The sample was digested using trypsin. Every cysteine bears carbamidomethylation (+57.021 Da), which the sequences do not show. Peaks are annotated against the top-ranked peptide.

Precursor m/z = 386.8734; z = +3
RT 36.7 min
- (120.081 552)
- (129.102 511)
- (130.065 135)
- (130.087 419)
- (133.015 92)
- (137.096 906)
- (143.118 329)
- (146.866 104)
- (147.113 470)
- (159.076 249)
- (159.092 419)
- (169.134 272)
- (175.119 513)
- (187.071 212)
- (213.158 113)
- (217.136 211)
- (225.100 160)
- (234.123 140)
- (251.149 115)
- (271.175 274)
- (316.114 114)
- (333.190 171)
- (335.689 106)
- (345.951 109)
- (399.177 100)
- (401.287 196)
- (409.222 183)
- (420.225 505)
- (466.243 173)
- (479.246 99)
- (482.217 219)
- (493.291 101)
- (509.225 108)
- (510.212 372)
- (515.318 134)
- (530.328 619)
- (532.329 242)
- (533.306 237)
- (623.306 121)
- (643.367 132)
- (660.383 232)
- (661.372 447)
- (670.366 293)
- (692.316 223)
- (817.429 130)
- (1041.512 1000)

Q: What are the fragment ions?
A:
120.081 F immonium
129.102 y1-H2O+
130.087 y1-NH3+
147.113 y1+
159.092 W immonium
333.190 y2+
335.689 y5++
399.177 internal-NFH
409.222 y6++
420.225 y3+
466.243 y7++
533.306 y4+
670.366 y5+
817.429 y6+
1041.512 y8-H2O+

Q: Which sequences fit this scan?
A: VQNFHISWK
P(correct): 99%
Other possibilities: none found

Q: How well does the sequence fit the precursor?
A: Expected m/z 386.8733; deviation +0.2 ppm.

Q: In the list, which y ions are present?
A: y1, y2, y3, y4, y5, y6 and y7.

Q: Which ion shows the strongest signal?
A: Ion y8-H2O+ is the peak at m/z 1041.512: the last 8 residues (QNFHISWK), charge 1+ after loss of water.

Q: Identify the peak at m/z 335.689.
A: Assignment for m/z 335.689: y5++, i.e. the last 5 residues (HISWK), charge 2+.